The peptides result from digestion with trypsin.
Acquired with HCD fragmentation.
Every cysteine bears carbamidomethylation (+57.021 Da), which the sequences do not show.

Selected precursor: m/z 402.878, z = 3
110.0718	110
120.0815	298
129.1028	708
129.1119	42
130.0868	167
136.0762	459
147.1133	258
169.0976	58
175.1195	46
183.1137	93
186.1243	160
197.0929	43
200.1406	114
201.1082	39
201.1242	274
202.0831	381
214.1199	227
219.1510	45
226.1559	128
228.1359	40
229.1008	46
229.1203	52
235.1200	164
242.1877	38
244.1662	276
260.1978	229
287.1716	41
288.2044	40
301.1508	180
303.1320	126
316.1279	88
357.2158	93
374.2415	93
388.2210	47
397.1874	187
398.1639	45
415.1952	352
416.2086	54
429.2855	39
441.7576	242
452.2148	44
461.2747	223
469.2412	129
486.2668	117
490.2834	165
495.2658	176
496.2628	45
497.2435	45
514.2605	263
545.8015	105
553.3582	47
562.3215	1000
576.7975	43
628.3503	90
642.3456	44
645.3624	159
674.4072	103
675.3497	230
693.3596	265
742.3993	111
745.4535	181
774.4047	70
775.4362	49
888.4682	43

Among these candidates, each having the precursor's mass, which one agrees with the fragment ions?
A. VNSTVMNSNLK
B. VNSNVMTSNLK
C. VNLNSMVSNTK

The answer is VNSNVMTSNLK, option B. In terms of matched b and y ions, the counts are 6 for A, 10 for B and 2 for C.

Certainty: secure, 99%
Ions assigned: y1+ at 147.1133, y2+ at 260.1978, y3+ at 374.2415, y4+ at 461.2747, y5+ at 562.3215, y6+ at 693.3596, b2+ at 214.1199, b3+ at 301.1508, b4+ at 415.1952, b5+ at 514.2605, y1-H2O+ at 129.1028, y1-NH3+ at 130.0868, y2-H2O+ at 242.1877, y3-NH3+ at 357.2158, y6-H2O+ at 675.3497, y8-H2O+ at 888.4682, b2-NH3+ at 197.0929, b4-H2O+ at 397.1874, b4-NH3+ at 398.1639, b5-NH3+ at 497.2435, a2+ at 186.1243, a5+ at 486.2668, internal NL-CO at 200.1406, internal NS at 202.0831, internal NL at 228.1359, internal TSN at 303.1320, internal NSN at 316.1279